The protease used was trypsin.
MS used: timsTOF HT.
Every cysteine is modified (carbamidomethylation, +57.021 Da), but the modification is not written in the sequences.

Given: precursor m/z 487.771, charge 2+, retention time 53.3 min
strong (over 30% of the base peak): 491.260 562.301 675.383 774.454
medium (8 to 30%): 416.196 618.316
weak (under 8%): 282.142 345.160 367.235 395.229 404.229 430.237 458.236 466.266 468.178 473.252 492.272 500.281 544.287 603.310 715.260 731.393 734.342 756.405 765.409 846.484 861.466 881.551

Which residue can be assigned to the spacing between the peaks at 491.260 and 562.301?
Observed difference: 71.041. Matching residue: alanine (A). Residue mass: 71.037.

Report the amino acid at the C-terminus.
K, that is, lysine.

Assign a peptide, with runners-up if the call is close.
EAVIASWAK
ID confidence: 0.99

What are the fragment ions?
404.229 -> y3; 491.260 -> y4; 562.301 -> y5; 675.383 -> y6; 774.454 -> y7; 473.252 -> y4-18; 544.287 -> y5-18; 282.142 -> b3-18; 395.229 -> b4-18; 466.266 -> b5-18; 416.196 -> internal-ASWA

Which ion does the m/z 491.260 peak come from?
That's y4 at m/z 491.260, in other words the last 4 residues (SWAK), charge 1+.

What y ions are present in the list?
y3, y4, y5, y6 and y7.

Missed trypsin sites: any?
None.